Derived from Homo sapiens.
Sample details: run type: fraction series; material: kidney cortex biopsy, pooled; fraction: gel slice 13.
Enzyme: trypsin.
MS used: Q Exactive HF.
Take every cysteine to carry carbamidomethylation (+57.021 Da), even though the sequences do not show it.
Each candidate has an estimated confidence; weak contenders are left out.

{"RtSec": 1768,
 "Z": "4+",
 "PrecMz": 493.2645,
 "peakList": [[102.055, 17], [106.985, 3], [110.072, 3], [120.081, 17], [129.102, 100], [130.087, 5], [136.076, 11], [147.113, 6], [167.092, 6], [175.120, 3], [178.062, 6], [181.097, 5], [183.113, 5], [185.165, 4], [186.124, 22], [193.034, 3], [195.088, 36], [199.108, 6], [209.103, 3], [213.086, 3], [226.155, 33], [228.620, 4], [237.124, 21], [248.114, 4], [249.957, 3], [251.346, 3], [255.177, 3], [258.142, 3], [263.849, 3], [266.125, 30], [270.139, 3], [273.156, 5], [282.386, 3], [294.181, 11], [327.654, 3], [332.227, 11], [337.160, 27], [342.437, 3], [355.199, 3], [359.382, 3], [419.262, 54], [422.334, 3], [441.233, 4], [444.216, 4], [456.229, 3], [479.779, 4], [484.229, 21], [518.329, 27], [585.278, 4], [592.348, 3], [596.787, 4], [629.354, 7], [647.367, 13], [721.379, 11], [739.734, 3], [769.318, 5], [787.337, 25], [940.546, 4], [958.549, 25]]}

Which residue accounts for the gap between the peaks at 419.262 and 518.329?
The spacing of 99.067 matches valine (V), whose residue mass is 99.068.

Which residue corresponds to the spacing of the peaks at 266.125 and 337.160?
The residue mass of alanine (A) is 71.037, which matches the gap of 71.035.

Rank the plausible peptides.
GHAAFTSDPKPTIEVSGKK (prob. 99%)

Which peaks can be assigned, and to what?
E immonium: 102.06
H immonium: 110.07
F immonium: 120.08
y1-H2O: 129.10
y1-NH3: 130.09
y1: 147.11
a2: 167.09
PT-H2O internal: 181.10
GK internal: 186.12
b2: 195.09
PT internal: 199.11
HA internal: 209.10
DP internal: 213.09
PK internal: 226.16
b3-H2O: 248.11
b3: 266.13
SGK internal: 273.16
b7-H2O++: 327.65
y3: 332.23
b4: 337.16
y4: 419.26
PTIE internal: 441.23
y9++: 479.78
b5: 484.23
y5: 518.33
b6: 585.28
y11++: 592.35
b12-H2O++: 596.79
y6-H2O: 629.35
y6: 647.37
b8-H2O: 769.32
b8: 787.34
y9-H2O: 940.55
y9: 958.55

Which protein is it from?
Glutathione reductase, mitochondrial (GSR, P00390), residues 172 to 190.

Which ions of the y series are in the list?
y1, y3, y4, y5, y6, y9 and y11.

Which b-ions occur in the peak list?
b2, b3, b4, b5, b6 and b8.